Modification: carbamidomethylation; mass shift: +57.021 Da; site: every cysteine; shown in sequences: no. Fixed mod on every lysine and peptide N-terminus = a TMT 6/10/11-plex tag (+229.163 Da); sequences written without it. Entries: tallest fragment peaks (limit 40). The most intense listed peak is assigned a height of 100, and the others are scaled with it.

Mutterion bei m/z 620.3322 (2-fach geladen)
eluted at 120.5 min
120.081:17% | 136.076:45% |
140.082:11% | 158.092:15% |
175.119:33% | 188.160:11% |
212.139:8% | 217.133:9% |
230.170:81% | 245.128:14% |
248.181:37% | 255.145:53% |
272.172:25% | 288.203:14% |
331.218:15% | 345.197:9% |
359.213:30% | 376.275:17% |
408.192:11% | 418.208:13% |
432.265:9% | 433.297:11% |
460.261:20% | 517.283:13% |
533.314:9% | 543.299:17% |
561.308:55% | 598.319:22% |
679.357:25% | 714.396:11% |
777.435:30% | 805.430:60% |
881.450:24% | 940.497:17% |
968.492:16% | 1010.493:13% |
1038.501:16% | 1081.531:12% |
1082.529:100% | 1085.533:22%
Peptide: ETTPFYPR
Confidence: very strong
Calculated monoisotopic mass: 1238.6498 Da | Backbone bonds with an ion: 6 of 7 | Source protein: GDP-mannose 4,6 dehydratase (GMDS, O60547) | Location: 169-176 | Taxon: Homo sapiens | Order taken from the database: P4-F5
Annotation: imm(F) 120.081; imm(Y) 136.076; y1-NH3 158.092; y1 175.119; internal-PF-CO 217.133; whole tag 230.170; internal-PF 245.128; y2-NH3 255.145; y2 272.172; a1 331.218; b1 359.213; internal-PFY 408.192; y3-NH3 418.208; a2 432.265; b2 460.261; a3 533.314; b3-H2O 543.299; b3 561.308; y5 679.357; a5 777.435; b5 805.430; y7 881.450; a6 940.497; b6 968.492

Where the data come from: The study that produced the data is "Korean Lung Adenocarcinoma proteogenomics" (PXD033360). The sample was obtained from Homo sapiens. The sample: material: lung tissue; clinical group: never-smoker lung adenocarcinoma without EGFR or ALK alteration; extract: tryptic peptides, high-pH reversed-phase fraction, global proteome; fraction: 10. Proteins were cut into peptides with trypsin. Tandem mass spectra were obtained on Q Exactive by means of HCD fragmentation.